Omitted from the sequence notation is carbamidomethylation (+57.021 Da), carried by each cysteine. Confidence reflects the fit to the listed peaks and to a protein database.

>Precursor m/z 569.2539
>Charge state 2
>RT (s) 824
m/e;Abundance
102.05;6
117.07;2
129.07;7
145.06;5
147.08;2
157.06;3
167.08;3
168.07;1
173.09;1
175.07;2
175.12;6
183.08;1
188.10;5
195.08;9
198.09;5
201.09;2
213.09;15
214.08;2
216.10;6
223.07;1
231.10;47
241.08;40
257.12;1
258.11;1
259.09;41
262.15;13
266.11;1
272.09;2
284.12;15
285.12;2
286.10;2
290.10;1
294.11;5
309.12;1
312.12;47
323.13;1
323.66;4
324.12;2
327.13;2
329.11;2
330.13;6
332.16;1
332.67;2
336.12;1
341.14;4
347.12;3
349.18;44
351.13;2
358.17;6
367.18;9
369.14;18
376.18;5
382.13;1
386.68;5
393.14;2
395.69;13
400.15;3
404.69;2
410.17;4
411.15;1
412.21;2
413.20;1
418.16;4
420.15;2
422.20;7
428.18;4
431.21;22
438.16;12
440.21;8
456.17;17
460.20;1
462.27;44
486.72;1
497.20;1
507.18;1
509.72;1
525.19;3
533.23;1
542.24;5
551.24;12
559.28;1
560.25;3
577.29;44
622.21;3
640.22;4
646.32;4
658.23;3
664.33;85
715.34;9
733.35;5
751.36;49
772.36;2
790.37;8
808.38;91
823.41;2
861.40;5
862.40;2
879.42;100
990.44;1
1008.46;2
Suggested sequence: EEAGSSDLSSR
How sure: near certain
Next best: none
Mods: none | Elemental formula: C43H72N14O22 | Monoisotopic mass: 1136.4946 Da | Backbone bonds with an ion: 10 of 10 | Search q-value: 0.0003 | Stretches of unproven order: none
Fragment annotation: [(102.05, "a1"), (117.07, "internal GS-CO"), (129.07, "internal AG"), (145.06, "internal GS"), (147.08, "internal SS-CO"), (157.06, "internal SS-H2O"), (173.09, "internal EA-CO"), (175.07, "internal SS"), (175.12, "y1"), (183.08, "internal EA-H2O"), (198.09, "internal AGS-H2O"), (201.09, "internal EA"), (216.10, "internal AGS"), (231.10, "a2"), (241.08, "b2-H2O"), (258.11, "internal EAG"), (259.09, "b2"), (262.15, "y2"), (272.09, "internal SSD-H2O"), (290.10, "internal SSD"), (312.12, "b3-H2O"), (323.66, "y6-H2O²⁺"), (330.13, "b3"), (332.16, "y3-NH3"), (332.67, "y6²⁺"), (347.12, "internal GSSD"), (349.18, "y3"), (367.18, "y7-H2O²⁺"), (369.14, "b4-H2O"), (376.18, "y7²⁺"), (395.69, "y8-H2O²⁺"), (404.69, "y8²⁺"), (431.21, "y9-H2O²⁺"), (440.21, "y9²⁺"), (456.17, "b5-H2O"), (462.27, "y4"), (559.28, "y5-H2O"), (560.25, "prec-H2O²⁺"), (577.29, "y5"), (646.32, "y6-H2O"), (658.23, "b7-H2O"), (664.33, "y6"), (733.35, "y7-H2O"), (751.36, "y7"), (790.37, "y8-H2O"), (808.38, "y8"), (861.40, "y9-H2O"), (862.40, "y9-NH3"), (879.42, "y9"), (990.44, "y10-H2O"), (1008.46, "y10")]

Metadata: Experimental condition: run type: standard; material: synthetic tryptic peptide pool. The mass spectrometer used was Orbitrap Fusion ETD, with HCD as the fragmentation method. These are synthetic peptides, not a digest.